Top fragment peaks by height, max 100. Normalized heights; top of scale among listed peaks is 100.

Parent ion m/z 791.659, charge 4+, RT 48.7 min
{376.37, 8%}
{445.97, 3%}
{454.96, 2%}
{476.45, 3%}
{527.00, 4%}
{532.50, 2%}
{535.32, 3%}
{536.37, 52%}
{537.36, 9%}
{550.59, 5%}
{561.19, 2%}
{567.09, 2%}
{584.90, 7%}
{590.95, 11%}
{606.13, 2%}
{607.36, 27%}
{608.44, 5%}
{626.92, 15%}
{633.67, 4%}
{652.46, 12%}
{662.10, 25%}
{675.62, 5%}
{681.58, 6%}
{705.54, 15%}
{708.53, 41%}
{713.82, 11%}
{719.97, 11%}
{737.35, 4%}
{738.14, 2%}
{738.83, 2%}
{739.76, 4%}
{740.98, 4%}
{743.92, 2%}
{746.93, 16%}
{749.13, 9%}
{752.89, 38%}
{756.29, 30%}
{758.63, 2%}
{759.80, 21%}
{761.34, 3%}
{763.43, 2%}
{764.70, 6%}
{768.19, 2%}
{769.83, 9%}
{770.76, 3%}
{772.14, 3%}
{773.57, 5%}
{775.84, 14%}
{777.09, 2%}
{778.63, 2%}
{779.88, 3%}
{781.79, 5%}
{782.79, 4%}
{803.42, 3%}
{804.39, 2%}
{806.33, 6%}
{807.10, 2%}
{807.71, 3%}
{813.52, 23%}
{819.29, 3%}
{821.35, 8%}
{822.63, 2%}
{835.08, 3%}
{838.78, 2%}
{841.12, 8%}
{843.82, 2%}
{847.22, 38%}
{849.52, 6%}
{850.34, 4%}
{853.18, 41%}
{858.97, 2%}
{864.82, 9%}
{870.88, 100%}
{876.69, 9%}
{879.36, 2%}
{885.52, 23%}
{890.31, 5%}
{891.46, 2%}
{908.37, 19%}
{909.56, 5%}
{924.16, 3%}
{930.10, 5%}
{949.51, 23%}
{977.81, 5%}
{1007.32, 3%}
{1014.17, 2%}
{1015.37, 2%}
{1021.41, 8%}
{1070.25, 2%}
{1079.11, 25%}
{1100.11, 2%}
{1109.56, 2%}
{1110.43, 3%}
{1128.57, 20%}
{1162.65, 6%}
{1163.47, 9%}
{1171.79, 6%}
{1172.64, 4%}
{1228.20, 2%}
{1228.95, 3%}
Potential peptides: {"(tmt)-K(tmt)GGSYTQAASSDSAQGSDVSLTAC(cam)K(tmt)": "almost certain, 99%"}
Modified residues: a TMT 6/10/11-plex tag on the N-terminus, a TMT 6/10/11-plex tag on K1, carbamidomethylation on C24 and a TMT 6/10/11-plex tag on K25
Chemical formula: C123[13C]12H222N33[15N]3O48S
Theoretical neutral mass: 3162.6072 Da
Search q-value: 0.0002
Organism: Homo sapiens
Residues whose order the peaks leave open: K1-Q7, D12-A14, G16-D18, S20-L21
Fragment assignments: y1 (376.37), y2 (536.37), y3 (607.36), y4 (708.53), y6 (908.37), b7²⁺ (590.95), b9²⁺ (662.10), b10²⁺ (705.54), b11²⁺ (749.13), b14²⁺ (885.52), b15²⁺ (949.51), b18²⁺ (1079.11), b19²⁺ (1128.57), b13-H2O²⁺ (841.12), b14-H2O²⁺ (876.69), y2 isotope (537.36), y3 isotope (608.44), y6 isotope (909.56)

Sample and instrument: The sample was prepared from Homo sapiens. Recorded for this sample: run type: fraction series; material: hiPSC-derived pancreatic endocrine cells and adult pancreatic islets (mixed in TMT pool); extract: basic pH reversed-phase peptide fraction. Proteins were digested with trypsin. The peptide ions were fragmented by CID; the mass spectrometer was Orbitrap Fusion. MS2 resolution: low (0.5 m/z tolerance).